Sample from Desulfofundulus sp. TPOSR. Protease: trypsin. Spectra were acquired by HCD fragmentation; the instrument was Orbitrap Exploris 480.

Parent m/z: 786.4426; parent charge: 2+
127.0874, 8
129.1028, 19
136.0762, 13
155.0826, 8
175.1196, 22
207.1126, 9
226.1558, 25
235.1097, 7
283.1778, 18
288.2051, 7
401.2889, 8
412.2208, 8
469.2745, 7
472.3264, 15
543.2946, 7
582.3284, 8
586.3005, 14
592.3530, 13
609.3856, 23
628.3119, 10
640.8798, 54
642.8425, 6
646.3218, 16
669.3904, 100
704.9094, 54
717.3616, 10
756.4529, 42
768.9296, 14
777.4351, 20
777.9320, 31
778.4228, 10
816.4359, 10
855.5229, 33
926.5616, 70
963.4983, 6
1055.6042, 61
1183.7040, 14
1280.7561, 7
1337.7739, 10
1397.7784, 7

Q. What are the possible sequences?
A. YAGPKEAVFHAILR
Est. probability: 99%
Competing matches: n/a

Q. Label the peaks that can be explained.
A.
  669.39 y(12)++
  926.56 y(8)
  1055.60 y(9)
  704.91 y(13)++
  640.88 y(11)++
  756.45 y(6)
  855.52 y(7)
  777.93 parent-NH3++
  226.16 internal PK
  609.39 y(5)
  175.12 y(1)
  777.44 parent-H2O++
  283.18 internal GPK
  646.32 b(6)
  472.33 y(4)
  1183.70 y(10)
  586.30 b(11)++
  136.08 Y immonium
  592.35 y(10)++
  1337.77 y(12)
  717.36 b(7)
  628.31 b(6)-H2O
  816.44 b(8)
  207.11 a(2)
  412.22 internal GPKE
  401.29 y(3)
  127.09 internal GP-CO
  155.08 internal GP
  288.21 y(2)
  235.11 b(2)
  1280.76 y(11)
  642.84 b(12)++
  963.50 b(9)

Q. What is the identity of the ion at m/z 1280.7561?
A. m/z 1280.7561 is due to y(11), that is, the last 11 residues (PKEAVFHAILR), charge 1+.